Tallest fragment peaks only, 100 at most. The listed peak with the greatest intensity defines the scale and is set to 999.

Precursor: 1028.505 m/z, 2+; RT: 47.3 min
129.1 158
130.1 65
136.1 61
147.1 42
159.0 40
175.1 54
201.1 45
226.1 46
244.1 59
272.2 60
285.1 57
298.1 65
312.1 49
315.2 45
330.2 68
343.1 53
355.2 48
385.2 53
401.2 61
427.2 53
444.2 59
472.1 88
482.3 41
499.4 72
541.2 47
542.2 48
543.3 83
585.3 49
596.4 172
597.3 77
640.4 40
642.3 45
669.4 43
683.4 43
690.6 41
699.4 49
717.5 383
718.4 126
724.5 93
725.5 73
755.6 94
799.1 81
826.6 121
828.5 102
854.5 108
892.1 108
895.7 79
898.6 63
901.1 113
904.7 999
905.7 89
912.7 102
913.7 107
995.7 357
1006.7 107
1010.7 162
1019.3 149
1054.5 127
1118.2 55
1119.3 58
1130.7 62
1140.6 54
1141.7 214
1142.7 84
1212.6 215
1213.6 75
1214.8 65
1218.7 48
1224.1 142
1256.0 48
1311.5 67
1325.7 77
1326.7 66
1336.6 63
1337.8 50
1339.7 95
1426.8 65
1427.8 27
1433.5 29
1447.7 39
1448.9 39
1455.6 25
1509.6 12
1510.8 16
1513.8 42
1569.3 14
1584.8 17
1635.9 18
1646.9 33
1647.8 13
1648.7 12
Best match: AAEEAASTLASSIHPEQCIK [99%]
Modifications: none | Calculated mass: 2054.9943 Da | Bond coverage: 12 of 19 | Measured neutral mass: 2054.995 Da
Ion assignments:
y1-H2O	129.1
y1	147.1
a3	244.1
b3	272.2
b4	401.2
a5	444.2
b5	472.1
b6	543.3
y6-H2O	699.4
y6	717.5
y6 M+1	718.4
b9-H2O	826.6
y16 2+	828.5
y7	854.5
precursor-H2O 2+	1019.3
y9	1054.5
y10	1141.7
y10 M+1	1142.7
y11	1212.6
y11 M+1	1213.6
y12	1325.7
y12 M+1	1326.7
b14	1339.7
y13	1426.8
y13 M+1	1427.8
y14	1513.8
y15	1584.8

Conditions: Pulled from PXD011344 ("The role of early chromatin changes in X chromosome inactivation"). Organism: Mus musculus. Proteolysis: trypsin. Measured on Orbitrap Fusion (HCD). Fragments were measured at unit resolution, so match them within 0.5 m/z.